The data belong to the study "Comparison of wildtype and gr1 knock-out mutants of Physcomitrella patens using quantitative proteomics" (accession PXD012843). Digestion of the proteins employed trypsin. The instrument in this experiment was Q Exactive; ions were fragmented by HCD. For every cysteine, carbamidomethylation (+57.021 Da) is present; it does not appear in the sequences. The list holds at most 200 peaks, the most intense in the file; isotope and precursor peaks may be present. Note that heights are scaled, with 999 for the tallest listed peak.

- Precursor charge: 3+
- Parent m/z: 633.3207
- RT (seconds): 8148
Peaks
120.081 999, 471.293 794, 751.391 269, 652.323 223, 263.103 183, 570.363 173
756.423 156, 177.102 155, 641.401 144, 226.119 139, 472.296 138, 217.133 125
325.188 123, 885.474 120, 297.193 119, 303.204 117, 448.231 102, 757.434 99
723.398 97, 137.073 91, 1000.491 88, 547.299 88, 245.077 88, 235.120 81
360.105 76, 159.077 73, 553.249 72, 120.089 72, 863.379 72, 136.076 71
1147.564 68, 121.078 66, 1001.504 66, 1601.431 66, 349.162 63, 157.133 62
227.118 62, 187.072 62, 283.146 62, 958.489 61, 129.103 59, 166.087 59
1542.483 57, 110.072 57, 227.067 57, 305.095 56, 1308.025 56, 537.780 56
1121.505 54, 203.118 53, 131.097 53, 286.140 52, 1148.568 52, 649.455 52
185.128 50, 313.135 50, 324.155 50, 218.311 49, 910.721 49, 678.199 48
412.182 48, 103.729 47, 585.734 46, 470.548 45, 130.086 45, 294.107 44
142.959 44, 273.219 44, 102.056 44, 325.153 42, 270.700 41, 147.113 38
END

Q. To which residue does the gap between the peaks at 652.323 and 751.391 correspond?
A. gap=99.068; residue=valine (V); residue mass=99.068

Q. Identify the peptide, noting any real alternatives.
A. GFPHNVVFDEDAVPAGVK [99%]

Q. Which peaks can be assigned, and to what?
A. Imm-E (102.056); Imm-H (110.072); Imm-F (120.081); y1-H2O (129.103); y1-NH3 (130.086); y1 (147.113); int(DA-CO) (159.077); a2 (177.102); int(DA) (187.072); int(PAG) (226.119); int(DE-H2O) (227.067); int(PH) (235.120); int(DE) (245.077); int(FD) (263.103); int(DAV) (286.140); y3 (303.204); int(VPAG) (325.188); int(PHN) (349.162); int(DED) (360.105); int(PHNV) (448.231); y5 (471.293); y5 isotope (472.296); int(PHNVV) (547.299); b5 (553.249); y6 (570.363); y7 (641.401); b6 (652.323); a7 (723.398); b7 (751.391); y8 (756.423); y9 (885.474); y10 (1000.491); y11 (1147.564); y11 isotope (1148.568)

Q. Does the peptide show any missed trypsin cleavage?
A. No, none.

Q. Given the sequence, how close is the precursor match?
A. A theoretical m/z of 633.3196 puts the error at +1.7 ppm.

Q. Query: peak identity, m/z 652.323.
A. m/z 652.323 is due to b6, that is, the first 6 residues (GFPHNV), charge 1+.

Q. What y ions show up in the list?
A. y1, y3, y5, y6, y7, y8, y9, y10 and y11.